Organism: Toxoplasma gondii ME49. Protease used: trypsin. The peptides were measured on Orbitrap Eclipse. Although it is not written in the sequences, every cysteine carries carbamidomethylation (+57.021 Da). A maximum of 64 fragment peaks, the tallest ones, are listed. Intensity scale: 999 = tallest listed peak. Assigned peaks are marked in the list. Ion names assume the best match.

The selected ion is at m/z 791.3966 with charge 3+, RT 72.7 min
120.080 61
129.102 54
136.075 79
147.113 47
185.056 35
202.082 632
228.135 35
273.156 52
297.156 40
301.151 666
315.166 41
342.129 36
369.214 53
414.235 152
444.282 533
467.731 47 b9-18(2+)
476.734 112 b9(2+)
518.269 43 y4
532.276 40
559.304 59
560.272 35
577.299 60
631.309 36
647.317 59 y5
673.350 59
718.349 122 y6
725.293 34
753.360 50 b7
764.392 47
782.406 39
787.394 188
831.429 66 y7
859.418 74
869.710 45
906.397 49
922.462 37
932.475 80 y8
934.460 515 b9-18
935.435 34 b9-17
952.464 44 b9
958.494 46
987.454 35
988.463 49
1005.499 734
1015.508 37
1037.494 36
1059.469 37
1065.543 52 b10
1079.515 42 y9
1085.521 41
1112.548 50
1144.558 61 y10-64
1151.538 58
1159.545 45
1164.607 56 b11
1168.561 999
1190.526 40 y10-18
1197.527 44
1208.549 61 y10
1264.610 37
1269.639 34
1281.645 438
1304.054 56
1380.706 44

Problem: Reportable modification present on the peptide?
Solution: Yes, specifically oxidation on M13.

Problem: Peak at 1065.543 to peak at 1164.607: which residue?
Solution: The interval measures 99.064 and matches valine (V), residue mass 99.068.

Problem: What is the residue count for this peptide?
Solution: It contains 21 residues.

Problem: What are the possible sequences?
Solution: QEGRNPAQALVEM[Oxidation]TLAEQQSR - 0.99

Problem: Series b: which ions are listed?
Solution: b7, b9, b10 and b11.

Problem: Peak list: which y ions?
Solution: y4, y5, y6, y7, y8, y9 and y10.

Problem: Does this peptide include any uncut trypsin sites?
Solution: 1 missed: after R4.

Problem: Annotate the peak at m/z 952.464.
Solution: At m/z 952.464 the ion is b9, which denotes the first 9 residues (QEGRNPAQA), charge 1+.